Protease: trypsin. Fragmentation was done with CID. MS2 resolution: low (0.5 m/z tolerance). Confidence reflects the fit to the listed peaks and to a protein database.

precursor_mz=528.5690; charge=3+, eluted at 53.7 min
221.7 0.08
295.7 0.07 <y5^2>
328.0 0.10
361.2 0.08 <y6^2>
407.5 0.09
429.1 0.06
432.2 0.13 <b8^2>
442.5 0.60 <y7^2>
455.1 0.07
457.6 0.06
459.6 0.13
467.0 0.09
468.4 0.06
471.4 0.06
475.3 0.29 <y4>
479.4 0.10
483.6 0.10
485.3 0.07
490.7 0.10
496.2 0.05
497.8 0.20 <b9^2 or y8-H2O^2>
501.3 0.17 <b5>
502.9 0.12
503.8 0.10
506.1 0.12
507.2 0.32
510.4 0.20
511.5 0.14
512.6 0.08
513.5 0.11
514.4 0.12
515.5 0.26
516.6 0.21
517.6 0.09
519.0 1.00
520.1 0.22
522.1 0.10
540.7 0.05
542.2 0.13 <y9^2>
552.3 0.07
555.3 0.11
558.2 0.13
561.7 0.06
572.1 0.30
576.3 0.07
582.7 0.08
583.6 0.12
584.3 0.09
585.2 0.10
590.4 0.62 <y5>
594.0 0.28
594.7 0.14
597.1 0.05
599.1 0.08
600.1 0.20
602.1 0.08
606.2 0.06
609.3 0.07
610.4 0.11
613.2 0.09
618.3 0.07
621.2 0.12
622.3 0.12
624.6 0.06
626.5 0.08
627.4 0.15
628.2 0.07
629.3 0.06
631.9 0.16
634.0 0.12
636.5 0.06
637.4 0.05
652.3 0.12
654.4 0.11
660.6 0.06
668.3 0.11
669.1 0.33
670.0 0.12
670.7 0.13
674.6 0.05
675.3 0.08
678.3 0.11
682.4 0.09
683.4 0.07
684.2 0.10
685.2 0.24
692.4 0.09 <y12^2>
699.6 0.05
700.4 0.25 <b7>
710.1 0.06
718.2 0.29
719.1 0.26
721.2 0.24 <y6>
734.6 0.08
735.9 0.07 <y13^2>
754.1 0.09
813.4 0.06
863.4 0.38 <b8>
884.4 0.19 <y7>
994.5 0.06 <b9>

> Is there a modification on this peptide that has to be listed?
No, none to report.

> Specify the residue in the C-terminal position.
Arginine, i.e. R.

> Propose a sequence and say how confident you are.
ISGGWAQYMDGNER
Probability: 99%

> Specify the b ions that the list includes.
b5, b7, b8 and b9.